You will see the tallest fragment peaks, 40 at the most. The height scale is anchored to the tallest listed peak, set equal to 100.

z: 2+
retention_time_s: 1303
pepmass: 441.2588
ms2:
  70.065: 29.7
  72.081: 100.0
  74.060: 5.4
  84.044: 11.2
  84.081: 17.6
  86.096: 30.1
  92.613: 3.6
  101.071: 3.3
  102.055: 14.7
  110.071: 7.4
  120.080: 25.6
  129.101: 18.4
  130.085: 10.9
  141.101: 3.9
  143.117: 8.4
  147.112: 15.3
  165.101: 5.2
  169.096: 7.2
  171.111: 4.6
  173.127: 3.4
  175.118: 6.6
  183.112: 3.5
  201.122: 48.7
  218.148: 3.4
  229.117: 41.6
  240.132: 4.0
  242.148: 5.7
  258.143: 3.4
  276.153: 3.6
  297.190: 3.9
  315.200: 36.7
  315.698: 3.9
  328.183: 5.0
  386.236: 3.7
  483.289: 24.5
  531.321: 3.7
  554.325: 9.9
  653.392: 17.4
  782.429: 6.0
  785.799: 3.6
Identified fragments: 147.112 is y1, 218.148 is y2, 315.200 is y3, 386.236 is y4, 483.289 is y5, 242.148 is y5^2, 554.325 is y6, 653.392 is y7, 782.429 is y8, 229.117 is b2, 328.183 is b3, 129.101 is y1-H2O, 130.085 is y1-NH3, 297.190 is y3-H2O, 201.122 is a2, 141.101 is int(AP-CO), 143.117 is int(VA-CO), 169.096 is int(AP), 171.111 is int(VA), 240.132 is int(APA), 70.065 is immonium P, 72.081 is immonium V, 84.044 is immonium E-H2O, 84.081 is immonium K-NH3, 102.055 is immonium E
Rank 1: VEVAPAPAK (prob. 0.99)
Modifications: none; Molecular formula: C40H68N10O12; Monoisotopic mass: 880.5018 Da; Precursor error: +1.4 ppm; Explained intensity: 80%; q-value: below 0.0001; Species: Sparus aurata; Neutral mass: 880.503 Da; Residues the ladder does not order: none

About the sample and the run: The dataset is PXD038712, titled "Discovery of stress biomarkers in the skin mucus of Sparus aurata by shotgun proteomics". Sample: Sparus aurata. Digestion: trypsin. Recorded on Q Exactive.